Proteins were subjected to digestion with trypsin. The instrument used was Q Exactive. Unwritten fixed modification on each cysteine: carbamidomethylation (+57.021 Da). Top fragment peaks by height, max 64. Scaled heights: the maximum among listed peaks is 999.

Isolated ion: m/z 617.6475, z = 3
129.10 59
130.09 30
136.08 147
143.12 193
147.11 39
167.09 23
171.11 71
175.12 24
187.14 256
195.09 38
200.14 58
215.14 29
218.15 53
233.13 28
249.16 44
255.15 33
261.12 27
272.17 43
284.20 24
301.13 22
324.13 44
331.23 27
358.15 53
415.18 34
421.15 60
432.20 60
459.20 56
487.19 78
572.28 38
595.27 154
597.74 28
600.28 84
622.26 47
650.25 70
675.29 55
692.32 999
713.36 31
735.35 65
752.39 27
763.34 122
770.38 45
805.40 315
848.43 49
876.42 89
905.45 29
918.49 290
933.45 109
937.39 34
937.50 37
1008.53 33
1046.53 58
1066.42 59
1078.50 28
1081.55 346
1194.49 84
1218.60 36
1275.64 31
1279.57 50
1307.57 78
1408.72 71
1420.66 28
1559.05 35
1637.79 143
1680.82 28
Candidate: GLLYEGHYILPYCPR, confident
Precursor error: +1.2 ppm
Bond coverage: 12 of 14
Assignments:
136.08 → imm Y
143.12 → a2
167.09 → internal GH-CO
171.11 → b2
175.12 → y1
195.09 → internal GH
233.13 → internal PY-CO
255.15 → y2-NH3
261.12 → internal PY
272.17 → y2
284.20 → b3
301.13 → internal HY
324.13 → internal EGH
358.15 → internal GHY
415.18 → y3-NH3
421.15 → internal PYC
432.20 → y3
487.19 → internal YEGH
595.27 → y4
675.29 → y5-NH3
692.32 → y5
770.38 → b7
805.40 → y6
905.45 → a8
918.49 → y7
933.45 → b8
1046.53 → b9
1081.55 → y8
1218.60 → y9
1275.64 → y10
1680.82 → y13